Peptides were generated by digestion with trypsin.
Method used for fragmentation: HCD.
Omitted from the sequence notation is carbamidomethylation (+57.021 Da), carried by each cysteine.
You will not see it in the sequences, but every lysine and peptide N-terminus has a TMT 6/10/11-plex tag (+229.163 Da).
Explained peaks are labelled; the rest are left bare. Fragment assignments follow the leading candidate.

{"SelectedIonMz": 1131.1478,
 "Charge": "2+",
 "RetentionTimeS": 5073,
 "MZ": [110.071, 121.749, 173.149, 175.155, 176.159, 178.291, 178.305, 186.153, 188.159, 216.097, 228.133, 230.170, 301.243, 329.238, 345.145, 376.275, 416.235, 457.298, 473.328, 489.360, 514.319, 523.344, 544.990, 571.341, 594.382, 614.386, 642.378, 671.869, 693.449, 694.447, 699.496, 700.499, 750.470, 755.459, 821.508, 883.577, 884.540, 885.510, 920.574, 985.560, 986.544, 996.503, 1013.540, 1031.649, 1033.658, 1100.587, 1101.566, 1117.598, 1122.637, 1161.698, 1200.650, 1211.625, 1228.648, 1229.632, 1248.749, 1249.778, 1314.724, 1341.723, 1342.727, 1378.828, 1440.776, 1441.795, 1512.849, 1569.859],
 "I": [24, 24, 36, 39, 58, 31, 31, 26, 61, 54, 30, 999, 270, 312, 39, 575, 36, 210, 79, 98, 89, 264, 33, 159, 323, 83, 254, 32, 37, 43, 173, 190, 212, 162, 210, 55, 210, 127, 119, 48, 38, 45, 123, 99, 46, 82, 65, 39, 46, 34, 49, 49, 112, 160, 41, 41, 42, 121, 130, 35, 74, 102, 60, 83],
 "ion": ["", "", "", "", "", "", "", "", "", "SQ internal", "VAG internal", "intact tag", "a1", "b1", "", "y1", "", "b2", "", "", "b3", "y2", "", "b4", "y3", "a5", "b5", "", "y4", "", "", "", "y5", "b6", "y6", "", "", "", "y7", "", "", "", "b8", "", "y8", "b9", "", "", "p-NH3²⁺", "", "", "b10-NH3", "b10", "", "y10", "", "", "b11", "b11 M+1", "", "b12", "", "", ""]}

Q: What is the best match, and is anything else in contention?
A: VQGGALEESQLVAGVAFK (very high)